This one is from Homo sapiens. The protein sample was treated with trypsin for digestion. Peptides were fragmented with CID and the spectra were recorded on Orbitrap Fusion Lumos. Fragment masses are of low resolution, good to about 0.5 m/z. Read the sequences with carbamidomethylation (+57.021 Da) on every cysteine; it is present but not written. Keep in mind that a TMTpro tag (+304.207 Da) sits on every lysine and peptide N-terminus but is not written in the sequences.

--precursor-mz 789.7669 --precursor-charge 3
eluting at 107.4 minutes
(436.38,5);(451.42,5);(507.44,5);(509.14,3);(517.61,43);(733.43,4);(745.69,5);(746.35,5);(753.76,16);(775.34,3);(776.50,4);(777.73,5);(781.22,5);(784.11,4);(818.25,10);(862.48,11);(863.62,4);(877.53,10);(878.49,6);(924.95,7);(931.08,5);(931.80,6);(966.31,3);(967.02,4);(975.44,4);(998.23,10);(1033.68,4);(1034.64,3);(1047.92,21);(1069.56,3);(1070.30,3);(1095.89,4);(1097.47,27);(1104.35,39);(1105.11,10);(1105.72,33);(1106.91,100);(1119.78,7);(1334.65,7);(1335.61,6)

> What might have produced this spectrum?
#1 MAPEEIIMDRPFLFVVR 0.99

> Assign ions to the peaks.
877.53 y7+, 1033.68 y8+, 517.61 y8++, 753.76 y12++, 818.25 y13++, 931.08 y15++, 436.38 b1+, 507.44 b2+, 733.43 b4+, 862.48 b5+, 975.44 b6+, 1334.65 b9+, 998.23 b14++, 1047.92 b15++, 1097.47 b16++, 863.62 b5+ isotope, 878.49 y7+ isotope, 1034.64 y8+ isotope, 1335.61 b9+ isotope

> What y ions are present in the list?
y7, y8, y12, y13 and y15.